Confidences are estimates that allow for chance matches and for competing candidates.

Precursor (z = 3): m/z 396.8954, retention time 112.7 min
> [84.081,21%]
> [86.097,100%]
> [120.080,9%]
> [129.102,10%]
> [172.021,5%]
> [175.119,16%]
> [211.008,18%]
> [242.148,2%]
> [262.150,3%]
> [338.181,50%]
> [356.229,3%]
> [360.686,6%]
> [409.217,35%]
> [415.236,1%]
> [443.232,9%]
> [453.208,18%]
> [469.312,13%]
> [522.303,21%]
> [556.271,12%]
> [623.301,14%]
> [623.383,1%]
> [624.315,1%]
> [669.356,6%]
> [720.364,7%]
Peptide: KVQLPGIDYR
Certainty: uncertain
Competing matches: KVQLPGLDYR, uncertain
Observed mass: 1187.664 Da
Interpreted peaks for the leading candidate: {"84.081": "imm. K-NH3", "86.097": "imm. L/I", "175.119": "y1", "242.148": "int QL", "338.181": "y2", "356.229": "b3", "360.686": "y6++", "453.208": "y3", "469.312": "b4", "623.383": "b6", "720.364": "y6"}
Probably co-isolated: KDGPSALIFSR (3+, m/z 397.56): y2 262.150, y3 409.217, y4 522.303, b6 556.271, b7 669.356

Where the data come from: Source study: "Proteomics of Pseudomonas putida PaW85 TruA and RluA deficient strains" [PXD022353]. Sampled organism(s): Pseudomonas putida KT2440. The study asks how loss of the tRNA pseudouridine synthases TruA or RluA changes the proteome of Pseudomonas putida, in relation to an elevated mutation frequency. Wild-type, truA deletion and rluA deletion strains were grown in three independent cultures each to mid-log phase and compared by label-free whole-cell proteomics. The sample: strain: PaW85 (KT2440 isogenic); material: whole cells; genotype: rluA deletion; medium: M9 glucose + casamino acids; time: mid-log phase. The protease here was trypsin. For these measurements the instrument was LTQ Orbitrap XL.